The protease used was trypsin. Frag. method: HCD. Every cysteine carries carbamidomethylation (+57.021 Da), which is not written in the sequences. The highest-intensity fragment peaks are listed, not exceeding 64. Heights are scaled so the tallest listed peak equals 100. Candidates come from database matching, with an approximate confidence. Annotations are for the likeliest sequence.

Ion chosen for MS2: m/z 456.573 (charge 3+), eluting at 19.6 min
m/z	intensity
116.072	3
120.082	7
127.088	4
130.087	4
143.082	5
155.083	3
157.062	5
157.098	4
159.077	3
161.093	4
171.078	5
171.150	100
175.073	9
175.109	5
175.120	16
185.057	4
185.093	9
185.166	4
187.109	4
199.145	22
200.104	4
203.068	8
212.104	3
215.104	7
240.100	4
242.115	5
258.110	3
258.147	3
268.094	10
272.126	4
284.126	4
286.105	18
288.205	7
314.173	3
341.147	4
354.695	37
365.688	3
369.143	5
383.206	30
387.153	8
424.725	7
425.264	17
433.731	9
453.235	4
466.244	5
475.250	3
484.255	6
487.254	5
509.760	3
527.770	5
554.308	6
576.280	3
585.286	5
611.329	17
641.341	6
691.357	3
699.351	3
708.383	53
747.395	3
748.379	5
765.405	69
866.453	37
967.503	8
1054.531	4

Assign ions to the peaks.
175.120 → y1+ +R
288.205 → y2+ +L
425.264 → y3+ +H
554.308 → y4+ +E
611.329 → y5+ +G
708.383 → y6+ +P
354.695 → y6++
765.405 → y7+ +G
383.206 → y7++
866.453 → y8+ +T
433.731 → y8++
967.503 → y9+ +T
484.255 → y9++
1054.531 → y10+ +S
527.770 → y10++
585.286 → y11++ +N[+0.9840]
199.145 → b2+ +VV
314.173 → b3+ +N[+0.9840]
691.357 → y6-NH3+
747.395 → y7-H2O+
748.379 → y7-NH3+
424.725 → y8-H2O++
475.250 → y9-H2O++
576.280 → y11-H2O++
171.150 → a2+
127.088 → int(GP-CO)
155.083 → int(GP)
159.077 → int(TG)
175.073 → int(N[+0.9840]S-CO)
185.057 → int(N[+0.9840]S-H2O)
187.109 → int(VN[+0.9840]-CO)
203.068 → int(N[+0.9840]S)
212.104 → int(GPG)
215.104 → int(VN[+0.9840])
284.126 → int(PGE)
341.147 → int(GPGE)

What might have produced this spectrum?
VVN[+0.9840]STTGPGEHLR [99%]

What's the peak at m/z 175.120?
For m/z 175.120, the assignment is y1+: the last residue (R), charge 1+.

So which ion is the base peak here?
It is a2+ at m/z 171.150: the first 2 residues (VV), charge 1+, minus CO.

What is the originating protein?
Thrombospondin-1 (THBS1, P07996), residues 1065 to 1077.